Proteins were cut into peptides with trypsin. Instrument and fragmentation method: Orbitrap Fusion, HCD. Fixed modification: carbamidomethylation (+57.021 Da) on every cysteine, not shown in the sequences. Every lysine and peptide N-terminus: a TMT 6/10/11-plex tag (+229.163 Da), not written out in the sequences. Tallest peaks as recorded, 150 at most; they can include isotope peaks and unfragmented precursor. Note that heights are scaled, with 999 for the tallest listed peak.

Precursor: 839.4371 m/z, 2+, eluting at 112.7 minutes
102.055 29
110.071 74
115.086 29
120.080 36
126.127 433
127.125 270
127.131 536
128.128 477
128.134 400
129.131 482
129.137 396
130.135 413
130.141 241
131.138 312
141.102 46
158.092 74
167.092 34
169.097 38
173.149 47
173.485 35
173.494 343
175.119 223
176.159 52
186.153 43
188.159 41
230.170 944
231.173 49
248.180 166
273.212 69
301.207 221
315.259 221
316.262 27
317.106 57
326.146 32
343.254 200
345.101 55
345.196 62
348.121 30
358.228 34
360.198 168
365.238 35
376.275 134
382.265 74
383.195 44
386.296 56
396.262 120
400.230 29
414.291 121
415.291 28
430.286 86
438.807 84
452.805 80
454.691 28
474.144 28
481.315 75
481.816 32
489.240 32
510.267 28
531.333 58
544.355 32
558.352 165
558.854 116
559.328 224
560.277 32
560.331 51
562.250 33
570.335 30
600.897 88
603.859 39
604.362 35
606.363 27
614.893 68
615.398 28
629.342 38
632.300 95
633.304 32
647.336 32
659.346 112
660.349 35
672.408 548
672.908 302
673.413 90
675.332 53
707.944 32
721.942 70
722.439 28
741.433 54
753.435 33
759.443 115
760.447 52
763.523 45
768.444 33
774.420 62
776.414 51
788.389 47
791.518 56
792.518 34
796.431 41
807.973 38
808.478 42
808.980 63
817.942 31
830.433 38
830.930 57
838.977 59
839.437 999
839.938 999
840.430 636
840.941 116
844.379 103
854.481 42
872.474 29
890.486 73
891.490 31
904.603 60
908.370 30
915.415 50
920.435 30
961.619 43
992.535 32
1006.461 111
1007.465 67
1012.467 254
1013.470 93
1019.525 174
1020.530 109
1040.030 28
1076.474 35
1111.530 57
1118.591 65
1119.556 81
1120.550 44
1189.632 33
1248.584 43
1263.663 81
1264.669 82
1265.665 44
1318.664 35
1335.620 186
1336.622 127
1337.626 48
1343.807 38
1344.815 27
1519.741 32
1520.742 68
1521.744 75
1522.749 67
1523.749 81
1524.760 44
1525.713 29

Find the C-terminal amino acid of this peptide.
Arginine, i.e. R.

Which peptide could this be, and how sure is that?
ISEISMEVAEQGR (prob. 99%)

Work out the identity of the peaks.
precursor 2+ 839.437, precursor 2+ iso1 839.938, whole tag 230.170, b4 672.408, reporter 127.131, reporter 129.131, reporter 128.128, reporter 126.127, reporter 130.135, reporter 128.134, reporter 129.137, reporter 131.138, reporter 127.125, reporter 130.141, b3 559.328, y1 175.119, a1 315.259, b1 343.254, y12 1335.620, b7 1019.525, y3 360.198, y12 iso1 1336.622, b5 759.443, y6 659.346, y9 1006.461, b7 iso1 1020.530, b4 iso1 673.413, b2 430.286, y1-NH3 158.092, b6 890.486, y9 iso1 1007.465, b8 1118.591, a3 531.333, precursor-NH3 2+ 830.930, b5-H2O 741.433, b5 iso1 760.447, b3 iso1 560.331, whole tag iso1 231.173, y12 iso2 1337.626, y7 788.389, y11 1248.584, precursor-H2O 2+ 830.433, b10 1318.664, y6 iso1 660.349, b9 1189.632, y5 560.277, y4 489.240, b6 iso1 891.490, int SME 348.121, b6-H2O 872.474, imm(E) 102.055, a1 iso1 316.262
Looks chimeric with: ALPAGELPEVAPGAR, charge 2, m/z 838.98; its peaks: y4 400.230, b2 414.291, y6 570.335, b6 768.444, y8 796.431, y13 1263.663